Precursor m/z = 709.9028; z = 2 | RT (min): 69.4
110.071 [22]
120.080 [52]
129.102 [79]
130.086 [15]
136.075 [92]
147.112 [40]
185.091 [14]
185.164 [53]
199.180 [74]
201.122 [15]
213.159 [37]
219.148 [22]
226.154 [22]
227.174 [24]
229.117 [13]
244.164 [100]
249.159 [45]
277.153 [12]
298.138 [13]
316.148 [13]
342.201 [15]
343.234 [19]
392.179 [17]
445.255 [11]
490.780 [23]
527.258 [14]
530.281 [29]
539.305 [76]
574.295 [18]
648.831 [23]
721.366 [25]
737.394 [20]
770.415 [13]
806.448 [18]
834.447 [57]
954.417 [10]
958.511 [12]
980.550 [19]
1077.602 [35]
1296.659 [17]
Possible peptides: {"LLDPPLHEFLPK": "99%"}
PTMs: none; Elemental formula: C69H107N15O17; Monoisotopic mass: 1417.7969 Da; Mass error: -4.1 ppm; Bonds covered: 6 of 11; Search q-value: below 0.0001; Precursor neutral mass: 1417.791 Da; Order taken from the database: P5-L6, H7-L10
Fragment annotation:
110.071 [22] immonium H
120.080 [52] immonium F
129.102 [79] y1-H2O+
130.086 [15] y1-NH3+
136.075 [92] ?
147.112 [40] y1+
185.091 [14] ?
185.164 [53] ?
199.180 [74] a2+
201.122 [15] int(LD-CO)
213.159 [37] ?
219.148 [22] ?
226.154 [22] y2-H2O+
227.174 [24] b2+
229.117 [13] int(LD)
244.164 [100] y2+
249.159 [45] ?
277.153 [12] ?
298.138 [13] ?
316.148 [13] ?
342.201 [15] b3+
343.234 [19] ?
392.179 [17] ?
445.255 [11] int(PPLH)
490.780 [23] y8++
527.258 [14] int(LHEF)
530.281 [29] ?
539.305 [76] y9++
574.295 [18] int(PPLHE)
648.831 [23] ?
721.366 [25] int(PPLHEF)
737.394 [20] int(PLHEFL)
770.415 [13] y6+
806.448 [18] ?
834.447 [57] ?
954.417 [10] ?
958.511 [12] ?
980.550 [19] y8+
1077.602 [35] y9+
1296.659 [17] ?

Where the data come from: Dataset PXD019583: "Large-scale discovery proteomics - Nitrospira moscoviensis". The specimen is from Nitrospira moscoviensis. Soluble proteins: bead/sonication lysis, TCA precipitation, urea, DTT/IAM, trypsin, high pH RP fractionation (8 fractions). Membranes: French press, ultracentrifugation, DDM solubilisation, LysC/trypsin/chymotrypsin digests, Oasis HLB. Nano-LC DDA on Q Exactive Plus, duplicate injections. Sample details: run type: fraction series; strain: M-1; genome: NZ_CP011801.1; material: cells; medium: NOB mineral salts medium with nitrite; setting: membrane bioreactor, steady state; extract: soluble protein fraction, high pH reversed-phase fractionated; fraction: high pH fraction 6. The sample was digested using trypsin.